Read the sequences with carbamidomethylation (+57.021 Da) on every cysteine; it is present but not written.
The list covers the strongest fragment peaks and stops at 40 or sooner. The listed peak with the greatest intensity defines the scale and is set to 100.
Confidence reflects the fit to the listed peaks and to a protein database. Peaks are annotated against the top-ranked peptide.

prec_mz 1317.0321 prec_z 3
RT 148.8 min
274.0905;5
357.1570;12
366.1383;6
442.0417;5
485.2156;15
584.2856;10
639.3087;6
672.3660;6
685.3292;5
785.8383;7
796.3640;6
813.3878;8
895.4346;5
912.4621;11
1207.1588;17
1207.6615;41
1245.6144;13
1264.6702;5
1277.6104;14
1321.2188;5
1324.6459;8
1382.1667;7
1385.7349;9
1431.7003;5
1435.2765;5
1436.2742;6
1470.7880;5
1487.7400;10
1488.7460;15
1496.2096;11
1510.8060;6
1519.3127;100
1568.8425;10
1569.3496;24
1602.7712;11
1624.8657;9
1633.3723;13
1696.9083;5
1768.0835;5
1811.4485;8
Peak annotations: {"PMQ internal": 357.1570, "PMQQ internal": 485.2156, "PMQQV internal": 584.2856, "b_6": 685.3292, "b_7-NH3": 796.3640, "b_7": 813.3878, "b_8-NH3": 895.4346, "b_8": 912.4621, "y_22^2": 1207.1588, "y_22^2+i": 1207.6615, "y_23^2": 1264.6702, "y_24^2": 1321.2188, "y_25^2": 1385.7349, "y_26^2": 1435.2765, "y_27^2": 1470.7880, "y_28-NH3^2": 1510.8060, "y_28^2": 1519.3127, "y_29^2": 1568.8425, "y_29^2+i": 1569.3496, "y_31^2": 1696.9083}
Candidates, best first:
1) TLNPMQQVPAVEIDGITLSQSLAVIQYINETRPGPR - 90%
Modifications: none | Theoretical neutral mass: 3948.0779 Da | Bond coverage: 10 of 35 | Neutral mass: 3948.074 Da

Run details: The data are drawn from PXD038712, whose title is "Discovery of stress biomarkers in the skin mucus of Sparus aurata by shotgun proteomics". The biological source of the sample is Sparus aurata. Experimental condition: material: skin mucus; treatment: hypoxia. The peptides come from proteins digested with trypsin. The measurements were made on Q Exactive.